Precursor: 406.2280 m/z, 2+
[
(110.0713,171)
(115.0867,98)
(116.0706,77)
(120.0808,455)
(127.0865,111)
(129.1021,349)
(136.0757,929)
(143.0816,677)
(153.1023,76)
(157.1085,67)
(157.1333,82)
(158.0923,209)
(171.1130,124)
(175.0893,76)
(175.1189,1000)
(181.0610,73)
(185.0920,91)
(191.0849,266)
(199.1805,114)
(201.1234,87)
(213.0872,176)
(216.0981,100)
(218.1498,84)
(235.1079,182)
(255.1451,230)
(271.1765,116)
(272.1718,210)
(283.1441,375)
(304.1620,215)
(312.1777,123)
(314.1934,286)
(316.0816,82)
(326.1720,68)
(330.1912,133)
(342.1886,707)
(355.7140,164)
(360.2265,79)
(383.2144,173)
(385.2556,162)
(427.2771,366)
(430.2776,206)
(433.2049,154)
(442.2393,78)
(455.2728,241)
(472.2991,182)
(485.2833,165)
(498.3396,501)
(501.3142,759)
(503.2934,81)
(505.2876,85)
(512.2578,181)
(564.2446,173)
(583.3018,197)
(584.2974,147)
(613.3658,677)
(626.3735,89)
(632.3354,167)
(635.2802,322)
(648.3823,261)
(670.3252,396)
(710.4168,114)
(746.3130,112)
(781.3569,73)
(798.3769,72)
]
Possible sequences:
1. YFAAAIR | very strong, 98%
PTMs: none | Monoisotopic mass: 810.4388 Da | Precursor mass error: +3.2 ppm | Bonds covered: 4 of 6 | Taxon: Mycobacterium tuberculosis | Observed mass: 810.441 Da | Residues whose order the peaks leave open: A4-I6
Fragment matches: 120.0808: imm F, 136.0757: imm Y, 157.1085: y1-H2O, 158.0923: y1-NH3, 175.1189: y1, 271.1765: y2-NH3, 283.1441: a2, 430.2776: y4, 501.3142: y5, 648.3823: y6
Probably co-isolated: RGQIQAMEER, 3+, precursor 406.54. Ions: 304.1620: y2, 342.1886: b3, 433.2049: y3, 455.2728: b4, 564.2446: y4, 635.2802: y5

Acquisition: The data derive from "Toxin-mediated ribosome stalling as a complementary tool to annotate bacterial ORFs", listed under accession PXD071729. Sample source (organism): Mycobacterium tuberculosis H37Rv. The digestion used trypsin. The instrument was Orbitrap Eclipse.